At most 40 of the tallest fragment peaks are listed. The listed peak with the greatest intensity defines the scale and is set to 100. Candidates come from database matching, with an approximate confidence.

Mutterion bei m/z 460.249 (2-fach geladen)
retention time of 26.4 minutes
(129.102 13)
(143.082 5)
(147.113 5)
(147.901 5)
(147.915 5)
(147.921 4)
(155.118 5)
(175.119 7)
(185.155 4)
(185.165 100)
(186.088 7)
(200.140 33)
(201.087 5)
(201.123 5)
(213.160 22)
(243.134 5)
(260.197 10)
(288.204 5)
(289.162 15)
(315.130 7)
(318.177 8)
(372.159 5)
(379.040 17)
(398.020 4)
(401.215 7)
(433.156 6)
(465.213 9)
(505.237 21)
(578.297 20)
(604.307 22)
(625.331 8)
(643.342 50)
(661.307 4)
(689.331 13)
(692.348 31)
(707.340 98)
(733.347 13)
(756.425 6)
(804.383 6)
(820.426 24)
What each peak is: a(2) = 185.165; y(6) = 707.340; y(6)-64 = 643.342; y(7) = 820.426; b(2) = 213.160; y(5) = 578.297; y(6)-18 = 689.331; y(1)-18 = 129.102; y(4) = 465.213; y(3) = 318.177; y(4)-64 = 401.215; y(7)-64 = 756.425; y(1) = 147.113; int. IE = 243.134
Call: VIELM(+15.99)GNK
Confidence: 0.99
Mods: oxidation on M5
Monoisotopic mass: 918.4845 Da
Intensity explained: 60%
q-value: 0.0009
Protein: biotin carboxylase (accC, A0A916NXT0)
Taxon: Dehalococcoides mccartyi
Measured neutral mass: 918.483 Da
Order not fixed by the main ion series: G6-N7

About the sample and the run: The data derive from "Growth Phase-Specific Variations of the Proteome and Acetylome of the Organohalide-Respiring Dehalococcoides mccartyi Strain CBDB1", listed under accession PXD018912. Species of origin: Dehalococcoides mccartyi CBDB1. Protease used: trypsin.